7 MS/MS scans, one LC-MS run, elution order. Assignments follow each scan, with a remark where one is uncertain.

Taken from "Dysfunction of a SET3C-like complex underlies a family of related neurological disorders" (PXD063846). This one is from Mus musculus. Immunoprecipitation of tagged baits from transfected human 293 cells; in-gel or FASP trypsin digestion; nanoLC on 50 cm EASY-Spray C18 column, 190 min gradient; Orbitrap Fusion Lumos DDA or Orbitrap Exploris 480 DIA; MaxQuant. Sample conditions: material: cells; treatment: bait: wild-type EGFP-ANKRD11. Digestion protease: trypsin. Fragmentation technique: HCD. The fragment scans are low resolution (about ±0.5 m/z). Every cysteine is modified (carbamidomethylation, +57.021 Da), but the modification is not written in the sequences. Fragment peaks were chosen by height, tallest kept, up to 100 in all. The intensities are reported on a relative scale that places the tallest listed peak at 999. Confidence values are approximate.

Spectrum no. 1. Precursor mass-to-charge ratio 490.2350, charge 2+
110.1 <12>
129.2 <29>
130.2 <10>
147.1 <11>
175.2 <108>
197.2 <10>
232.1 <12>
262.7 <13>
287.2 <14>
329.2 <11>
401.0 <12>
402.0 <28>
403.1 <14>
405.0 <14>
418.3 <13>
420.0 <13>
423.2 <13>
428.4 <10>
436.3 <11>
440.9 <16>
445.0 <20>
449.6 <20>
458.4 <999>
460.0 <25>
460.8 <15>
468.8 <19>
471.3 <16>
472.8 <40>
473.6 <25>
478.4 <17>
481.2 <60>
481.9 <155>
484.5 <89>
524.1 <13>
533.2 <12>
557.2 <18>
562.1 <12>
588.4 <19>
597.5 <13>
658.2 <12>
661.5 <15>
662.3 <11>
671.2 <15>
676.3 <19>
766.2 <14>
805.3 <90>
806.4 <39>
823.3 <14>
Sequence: GRDVETM[Oxidation]R
Reliability: favoured, 80%
Neutral mass: 978.455 Da
Assigned peaks: y1 (175.2); precursor-H2O 2+ (481.2); b7 (805.3); b7 13C (806.4)

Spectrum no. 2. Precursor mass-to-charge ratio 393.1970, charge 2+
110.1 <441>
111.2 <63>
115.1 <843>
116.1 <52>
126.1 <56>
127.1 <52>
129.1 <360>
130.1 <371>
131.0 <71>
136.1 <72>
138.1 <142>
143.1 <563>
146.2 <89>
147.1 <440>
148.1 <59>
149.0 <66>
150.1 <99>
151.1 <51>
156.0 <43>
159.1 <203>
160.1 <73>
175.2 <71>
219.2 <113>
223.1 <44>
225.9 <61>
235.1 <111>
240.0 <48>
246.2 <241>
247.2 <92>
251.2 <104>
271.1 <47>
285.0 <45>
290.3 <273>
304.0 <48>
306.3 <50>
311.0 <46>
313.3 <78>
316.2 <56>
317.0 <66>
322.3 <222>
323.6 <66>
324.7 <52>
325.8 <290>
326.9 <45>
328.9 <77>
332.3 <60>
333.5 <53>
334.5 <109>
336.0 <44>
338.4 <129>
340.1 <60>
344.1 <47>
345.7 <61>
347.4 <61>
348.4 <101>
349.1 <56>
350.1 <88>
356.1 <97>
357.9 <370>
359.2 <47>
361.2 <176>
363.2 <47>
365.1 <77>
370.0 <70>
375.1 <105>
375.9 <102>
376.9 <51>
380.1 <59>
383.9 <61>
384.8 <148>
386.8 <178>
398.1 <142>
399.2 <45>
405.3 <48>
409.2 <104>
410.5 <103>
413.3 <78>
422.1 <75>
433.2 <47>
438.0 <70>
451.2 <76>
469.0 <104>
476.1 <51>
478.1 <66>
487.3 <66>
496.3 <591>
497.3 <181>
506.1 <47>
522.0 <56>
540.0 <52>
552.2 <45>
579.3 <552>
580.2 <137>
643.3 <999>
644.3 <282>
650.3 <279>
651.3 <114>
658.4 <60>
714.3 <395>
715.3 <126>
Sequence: AAM[Oxidation]SYVK
Reliability: secure, 99%
Explained intensity: 44%; Neutral mass: 784.379 Da; Order taken from the database: none
Assigned peaks: a2 (115.1); y1-H2O (129.1); y1-NH3 (130.1); imm. Y (136.1); b2 (143.1); y1 (147.1); y2 (246.2); y5 2+ (322.3); y6 2+ (357.9); b4-H2O (359.2); y3 (409.2); y4 (496.3); y4 13C (497.3); y5 (643.3); y5 13C (644.3); y6 (714.3); y6 13C (715.3)

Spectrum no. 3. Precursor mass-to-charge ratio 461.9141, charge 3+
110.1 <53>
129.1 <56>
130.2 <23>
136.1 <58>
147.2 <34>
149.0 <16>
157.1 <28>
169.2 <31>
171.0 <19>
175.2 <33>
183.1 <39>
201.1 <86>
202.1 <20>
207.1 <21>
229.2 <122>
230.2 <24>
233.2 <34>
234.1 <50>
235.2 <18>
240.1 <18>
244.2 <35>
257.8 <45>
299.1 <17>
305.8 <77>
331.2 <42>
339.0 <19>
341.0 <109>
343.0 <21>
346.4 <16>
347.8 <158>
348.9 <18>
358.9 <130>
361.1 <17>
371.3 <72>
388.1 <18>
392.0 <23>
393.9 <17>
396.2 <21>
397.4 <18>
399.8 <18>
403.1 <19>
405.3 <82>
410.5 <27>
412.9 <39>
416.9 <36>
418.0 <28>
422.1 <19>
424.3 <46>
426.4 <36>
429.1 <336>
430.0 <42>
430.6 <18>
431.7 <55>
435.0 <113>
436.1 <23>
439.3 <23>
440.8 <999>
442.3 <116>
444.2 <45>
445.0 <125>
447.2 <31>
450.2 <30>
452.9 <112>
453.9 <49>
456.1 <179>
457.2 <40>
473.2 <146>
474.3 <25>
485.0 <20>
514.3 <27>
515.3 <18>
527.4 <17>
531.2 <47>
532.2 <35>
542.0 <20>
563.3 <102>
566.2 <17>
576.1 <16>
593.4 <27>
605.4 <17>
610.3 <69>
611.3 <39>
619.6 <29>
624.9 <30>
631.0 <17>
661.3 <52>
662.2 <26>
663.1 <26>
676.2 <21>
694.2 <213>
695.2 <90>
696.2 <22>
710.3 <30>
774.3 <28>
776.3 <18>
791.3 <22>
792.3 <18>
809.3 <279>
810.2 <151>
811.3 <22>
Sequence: RTQQM[Oxidation]LHGLQR
Reliability: probable, 90%
Explained intensity: 8%; Neutral mass: 1382.720 Da; Order taken from the database: R1-Q4, G8-Q10
Assigned peaks: imm. H (110.1); a1 (129.1); y1 (175.2); y4 (473.2); y4 13C (474.3); b4 (514.3); y5 (610.3); b5 (661.3); b5 13C (662.2); b6 (774.3)

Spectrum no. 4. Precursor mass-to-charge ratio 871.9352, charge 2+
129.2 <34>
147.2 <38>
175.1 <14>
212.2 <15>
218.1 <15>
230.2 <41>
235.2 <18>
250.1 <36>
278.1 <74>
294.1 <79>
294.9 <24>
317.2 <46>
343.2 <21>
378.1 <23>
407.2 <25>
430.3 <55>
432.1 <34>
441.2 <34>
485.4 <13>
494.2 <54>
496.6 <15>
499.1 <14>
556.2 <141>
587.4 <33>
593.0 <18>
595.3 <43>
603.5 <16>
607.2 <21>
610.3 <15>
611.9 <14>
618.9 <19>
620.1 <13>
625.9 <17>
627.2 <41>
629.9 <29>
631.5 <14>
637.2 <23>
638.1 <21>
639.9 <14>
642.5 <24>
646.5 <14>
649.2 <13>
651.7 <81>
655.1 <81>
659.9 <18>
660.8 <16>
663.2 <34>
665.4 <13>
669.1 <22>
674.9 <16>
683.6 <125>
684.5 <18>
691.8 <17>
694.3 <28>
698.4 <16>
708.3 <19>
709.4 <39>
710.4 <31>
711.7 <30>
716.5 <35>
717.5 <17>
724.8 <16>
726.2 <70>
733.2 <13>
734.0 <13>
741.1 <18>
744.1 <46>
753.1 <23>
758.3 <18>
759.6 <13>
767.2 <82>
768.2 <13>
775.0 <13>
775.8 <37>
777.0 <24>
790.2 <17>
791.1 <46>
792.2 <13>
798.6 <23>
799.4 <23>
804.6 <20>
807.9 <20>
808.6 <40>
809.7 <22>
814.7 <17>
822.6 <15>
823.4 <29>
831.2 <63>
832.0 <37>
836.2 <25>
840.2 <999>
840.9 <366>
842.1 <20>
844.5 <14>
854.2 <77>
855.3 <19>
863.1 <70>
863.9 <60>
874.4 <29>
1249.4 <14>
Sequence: VYDERKEESISLM[Oxidation]K
Reliability: probable, 90%
Explained intensity: 10%; Neutral mass: 1741.856 Da; Order taken from the database: V1-D3, E4-R5, K6-E7
Assigned peaks: y1 (147.2); y2 (294.1); b3 (378.1); y3 (407.2); y4 (494.2); y5 (607.2); b5 (663.2); y11 2+ (683.6); y6 (694.3); y7 (823.4)

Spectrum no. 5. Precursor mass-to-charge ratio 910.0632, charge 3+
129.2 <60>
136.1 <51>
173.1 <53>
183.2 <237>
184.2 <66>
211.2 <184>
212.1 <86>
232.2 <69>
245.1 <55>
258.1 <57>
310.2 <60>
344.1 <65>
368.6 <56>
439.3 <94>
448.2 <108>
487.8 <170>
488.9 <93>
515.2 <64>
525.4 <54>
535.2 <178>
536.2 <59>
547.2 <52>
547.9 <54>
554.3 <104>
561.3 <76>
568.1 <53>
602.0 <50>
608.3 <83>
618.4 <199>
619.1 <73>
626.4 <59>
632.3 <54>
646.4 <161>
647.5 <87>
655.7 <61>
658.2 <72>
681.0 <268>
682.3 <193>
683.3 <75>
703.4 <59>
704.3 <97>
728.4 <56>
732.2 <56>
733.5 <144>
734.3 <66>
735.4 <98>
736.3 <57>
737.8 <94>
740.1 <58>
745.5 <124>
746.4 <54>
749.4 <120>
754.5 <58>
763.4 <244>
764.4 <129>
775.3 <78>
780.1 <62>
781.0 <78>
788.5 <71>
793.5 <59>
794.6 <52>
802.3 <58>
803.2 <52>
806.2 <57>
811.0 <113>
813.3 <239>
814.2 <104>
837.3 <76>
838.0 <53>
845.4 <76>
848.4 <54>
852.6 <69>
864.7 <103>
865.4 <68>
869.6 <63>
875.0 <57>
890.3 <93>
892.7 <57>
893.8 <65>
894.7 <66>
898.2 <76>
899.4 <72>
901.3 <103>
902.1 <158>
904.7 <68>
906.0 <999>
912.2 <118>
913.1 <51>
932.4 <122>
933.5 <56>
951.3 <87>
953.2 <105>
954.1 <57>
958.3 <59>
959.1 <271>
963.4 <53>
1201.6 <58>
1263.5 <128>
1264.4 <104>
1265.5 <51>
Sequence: RGTSLMEDDEEPIVEDVMM[Oxidation]SSEGR
Reliability: probable, 95%
Competing matches: RGTSLMEDDEEPIVEDVM[Oxidation]MSSEGR (outside chance, 5%)
Explained intensity: 26%; Neutral mass: 2727.168 Da; Order taken from the database: R1-L5, D9-E11, V14-V17, S21-E22, G23-R24
Assigned peaks (top candidate): a1 (129.2); y2 (232.2); y3-NH3 (344.1); y4 (448.2); b5 (515.2); y5 (535.2); y5 13C (536.2); a6 (618.4); b6 (646.4); b6 13C (647.5); b12 2+ (681.0); y6 (682.3); y6 13C (683.3); y13 2+ (733.5); b13 2+ (737.8); b7 (775.3); y7 (813.3); y7 13C (814.2); b8 (890.3); b11 (1263.5); b11 13C (1264.4)

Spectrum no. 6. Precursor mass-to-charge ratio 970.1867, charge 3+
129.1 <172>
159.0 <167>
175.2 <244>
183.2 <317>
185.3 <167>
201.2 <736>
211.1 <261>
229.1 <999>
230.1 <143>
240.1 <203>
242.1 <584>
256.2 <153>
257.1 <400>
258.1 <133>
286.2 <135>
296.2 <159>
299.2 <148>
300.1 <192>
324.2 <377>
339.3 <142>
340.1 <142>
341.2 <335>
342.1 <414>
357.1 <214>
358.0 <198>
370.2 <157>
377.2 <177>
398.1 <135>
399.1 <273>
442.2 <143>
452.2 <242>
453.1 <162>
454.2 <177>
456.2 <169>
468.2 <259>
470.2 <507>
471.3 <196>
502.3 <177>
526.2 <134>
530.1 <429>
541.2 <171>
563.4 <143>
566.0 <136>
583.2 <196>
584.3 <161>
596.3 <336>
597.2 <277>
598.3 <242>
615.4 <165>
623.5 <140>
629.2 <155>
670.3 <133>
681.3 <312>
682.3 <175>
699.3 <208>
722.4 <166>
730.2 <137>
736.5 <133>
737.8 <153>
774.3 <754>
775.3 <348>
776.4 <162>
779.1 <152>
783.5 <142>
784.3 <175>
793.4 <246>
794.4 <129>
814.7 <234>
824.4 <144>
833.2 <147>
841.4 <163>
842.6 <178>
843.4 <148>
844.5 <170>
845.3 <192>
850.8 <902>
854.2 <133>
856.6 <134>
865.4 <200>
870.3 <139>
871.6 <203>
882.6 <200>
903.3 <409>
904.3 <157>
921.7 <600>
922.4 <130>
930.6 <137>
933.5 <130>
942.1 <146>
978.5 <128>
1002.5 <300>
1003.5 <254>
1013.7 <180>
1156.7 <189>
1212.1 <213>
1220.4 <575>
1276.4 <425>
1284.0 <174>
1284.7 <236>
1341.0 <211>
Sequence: EVIQQTLAAIVDAIKLDAIEPYHSDR
Reliability: secure, 99%
Explained intensity: 33%; Neutral mass: 2907.538 Da; Order taken from the database: E1-V2, Q5-T6, L7-A8, A9-I10, V11-D12, K15-L16, D17-I19, Y22-H23, S24-D25
Assigned peaks: y1 (175.2); a2 (201.2); b2 (229.1); y5 2+ (339.3); b3 (342.1); y3 (377.2); a4 or b8 2+ (442.2); b4-H2O or y7 2+ (452.2); b4 (470.2); b4 13C (471.3); b6-H2O (681.3); b6 (699.3); y12 2+ (722.4); y6 (774.3); y6 13C (775.3); y13 2+ (779.1); y14 2+ (814.7); b16 2+ (854.2); y7 (903.3); y7 13C (904.3); y16 2+ (921.7); y18 2+ (1013.7); y22 2+ (1220.4)

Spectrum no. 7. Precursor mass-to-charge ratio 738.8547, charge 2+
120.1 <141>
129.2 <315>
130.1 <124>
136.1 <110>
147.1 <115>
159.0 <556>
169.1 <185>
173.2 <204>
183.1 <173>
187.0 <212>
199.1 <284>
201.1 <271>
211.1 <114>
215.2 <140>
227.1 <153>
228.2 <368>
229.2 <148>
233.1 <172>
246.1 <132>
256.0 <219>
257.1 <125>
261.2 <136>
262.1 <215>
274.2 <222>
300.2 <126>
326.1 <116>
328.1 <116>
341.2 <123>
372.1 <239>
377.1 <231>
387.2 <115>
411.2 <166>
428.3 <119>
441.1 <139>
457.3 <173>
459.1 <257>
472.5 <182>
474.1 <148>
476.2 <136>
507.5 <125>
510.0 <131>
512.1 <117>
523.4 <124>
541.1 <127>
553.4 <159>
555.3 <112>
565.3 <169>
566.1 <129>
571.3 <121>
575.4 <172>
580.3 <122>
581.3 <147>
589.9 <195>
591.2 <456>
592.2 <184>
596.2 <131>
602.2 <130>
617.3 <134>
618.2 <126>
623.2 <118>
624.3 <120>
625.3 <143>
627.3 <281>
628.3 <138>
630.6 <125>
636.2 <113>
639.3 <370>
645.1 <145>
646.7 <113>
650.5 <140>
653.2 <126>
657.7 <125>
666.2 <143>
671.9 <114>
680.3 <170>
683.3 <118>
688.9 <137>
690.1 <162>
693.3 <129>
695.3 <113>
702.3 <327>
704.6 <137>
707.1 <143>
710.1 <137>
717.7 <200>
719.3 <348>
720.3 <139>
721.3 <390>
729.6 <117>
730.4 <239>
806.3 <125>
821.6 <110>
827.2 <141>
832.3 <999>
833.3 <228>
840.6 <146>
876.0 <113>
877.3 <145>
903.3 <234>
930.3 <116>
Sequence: [Gln->pyro-Glu]-QFISWLQDVDDK
Reliability: secure, 99%
Explained intensity: 29%; Neutral mass: 1475.695 Da; Order taken from the database: Q1-I3
Assigned peaks: imm. F (120.1); y1-H2O (129.2); y1 (147.1); imm. W (159.0); y2 (262.1); b3 (372.1); y3 (377.1); b4-H2O (441.1); b4 (459.1); y4 (476.2); y5 (591.2); y5 13C (592.2); a5 (617.3); b5-H2O (627.3); b5-H2O 13C (628.3); y6 (719.3); y6 13C (720.3); y7 (832.3); y7 13C (833.3)